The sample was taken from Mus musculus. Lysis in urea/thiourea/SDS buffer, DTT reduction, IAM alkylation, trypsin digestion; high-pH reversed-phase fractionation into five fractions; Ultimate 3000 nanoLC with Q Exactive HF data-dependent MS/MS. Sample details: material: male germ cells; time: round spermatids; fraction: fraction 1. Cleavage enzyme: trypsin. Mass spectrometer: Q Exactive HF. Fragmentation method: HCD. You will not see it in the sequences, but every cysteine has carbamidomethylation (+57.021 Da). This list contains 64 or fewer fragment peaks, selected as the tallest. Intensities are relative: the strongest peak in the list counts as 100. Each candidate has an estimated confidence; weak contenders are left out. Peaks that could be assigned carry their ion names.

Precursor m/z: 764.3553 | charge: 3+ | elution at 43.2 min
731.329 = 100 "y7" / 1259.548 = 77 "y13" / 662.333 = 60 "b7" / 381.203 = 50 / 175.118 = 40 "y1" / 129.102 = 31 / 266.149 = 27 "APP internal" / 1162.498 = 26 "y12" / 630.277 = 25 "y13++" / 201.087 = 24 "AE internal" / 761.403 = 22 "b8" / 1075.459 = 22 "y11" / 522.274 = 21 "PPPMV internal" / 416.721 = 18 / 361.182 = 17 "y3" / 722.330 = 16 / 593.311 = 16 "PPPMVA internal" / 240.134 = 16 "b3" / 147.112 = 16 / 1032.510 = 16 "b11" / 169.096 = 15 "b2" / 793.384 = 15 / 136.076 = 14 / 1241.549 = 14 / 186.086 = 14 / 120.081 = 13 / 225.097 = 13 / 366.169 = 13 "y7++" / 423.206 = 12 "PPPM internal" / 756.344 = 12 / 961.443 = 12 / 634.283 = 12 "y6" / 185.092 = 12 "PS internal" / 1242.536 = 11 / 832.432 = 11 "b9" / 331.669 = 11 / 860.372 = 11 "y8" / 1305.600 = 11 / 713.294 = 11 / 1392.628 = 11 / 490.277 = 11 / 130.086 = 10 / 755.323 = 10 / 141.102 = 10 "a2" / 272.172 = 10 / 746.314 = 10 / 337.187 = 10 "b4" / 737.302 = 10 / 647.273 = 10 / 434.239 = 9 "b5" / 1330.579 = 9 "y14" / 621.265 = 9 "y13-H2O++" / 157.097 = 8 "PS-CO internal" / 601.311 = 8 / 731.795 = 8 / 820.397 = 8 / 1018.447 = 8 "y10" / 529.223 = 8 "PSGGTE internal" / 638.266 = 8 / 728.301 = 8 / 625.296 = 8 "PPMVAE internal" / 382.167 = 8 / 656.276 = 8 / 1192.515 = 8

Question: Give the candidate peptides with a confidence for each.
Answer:
- PAAPPPMVAEAPSGGTEPGSEGER - 0.99

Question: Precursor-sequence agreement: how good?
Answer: The calculated m/z equals 764.3585; accordingly, the error equals -4.1 ppm.

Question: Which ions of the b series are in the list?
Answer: b2, b3, b4, b5, b7, b8, b9 and b11.

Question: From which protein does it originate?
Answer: Y-box-binding protein 2 (Ybx2, Q9Z2C8), residues 191 to 214.

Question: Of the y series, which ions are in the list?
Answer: y1, y3, y6, y7, y8, y10, y11, y12, y13 and y14.